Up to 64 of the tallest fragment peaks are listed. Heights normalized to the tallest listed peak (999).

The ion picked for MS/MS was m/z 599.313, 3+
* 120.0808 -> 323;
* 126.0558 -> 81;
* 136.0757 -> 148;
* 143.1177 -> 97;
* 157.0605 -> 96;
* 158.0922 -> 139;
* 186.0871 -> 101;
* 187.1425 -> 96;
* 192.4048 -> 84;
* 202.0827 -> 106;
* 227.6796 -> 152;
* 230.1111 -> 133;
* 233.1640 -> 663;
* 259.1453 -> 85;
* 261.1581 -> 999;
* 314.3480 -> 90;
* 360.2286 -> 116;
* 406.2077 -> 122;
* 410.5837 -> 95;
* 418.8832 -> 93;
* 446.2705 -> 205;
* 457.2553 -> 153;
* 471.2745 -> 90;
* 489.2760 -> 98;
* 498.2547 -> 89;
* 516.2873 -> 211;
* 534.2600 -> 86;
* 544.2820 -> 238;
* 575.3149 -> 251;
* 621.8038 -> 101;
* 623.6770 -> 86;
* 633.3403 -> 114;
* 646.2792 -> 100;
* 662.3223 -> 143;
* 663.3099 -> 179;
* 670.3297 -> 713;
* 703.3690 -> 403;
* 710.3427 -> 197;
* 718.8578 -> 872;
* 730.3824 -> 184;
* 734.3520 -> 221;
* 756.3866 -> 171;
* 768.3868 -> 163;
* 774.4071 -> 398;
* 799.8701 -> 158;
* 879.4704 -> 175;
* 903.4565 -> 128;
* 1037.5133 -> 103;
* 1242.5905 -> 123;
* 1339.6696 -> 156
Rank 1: FLVPPPNQEAQEAVTR
Match probability: 99%
Mods: none; Matched intensity: 63%; Backbone bonds with an ion: 9 of 15; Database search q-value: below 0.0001; Source protein: Plectin (PLEC, Q15149); Residues: 993-1008; Observed mass: 1794.917 Da; Cleavage: one end was not made by the enzyme; Order taken from the database: F1-L2, P6-Q8, A13-R16
Labelled peaks: b2 (261.1581) | y13^2 (718.8578) | y12^2 (670.3297) | a2 (233.1640) | y6 (703.3690) | y7 (774.4071) | immonium F (120.0808) | y5 (575.3149) | y4 (446.2705) | y13-17^2 (710.3427) | internal PPPNQE (663.3099) | y7-18 (756.3866) | y14^2 (768.3868) | y12 (1339.6696) | y1-17 (158.0922) | y8 (903.4565) | y11 (1242.5905) | internal PPPN (406.2077) | b3 (360.2286) | y11^2 (621.8038)

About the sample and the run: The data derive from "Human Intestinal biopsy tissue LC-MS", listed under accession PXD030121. Sample organism: Homo sapiens. Digestion: trypsin. Tandem mass spectra were obtained on Orbitrap Exploris 480 by means of HCD fragmentation.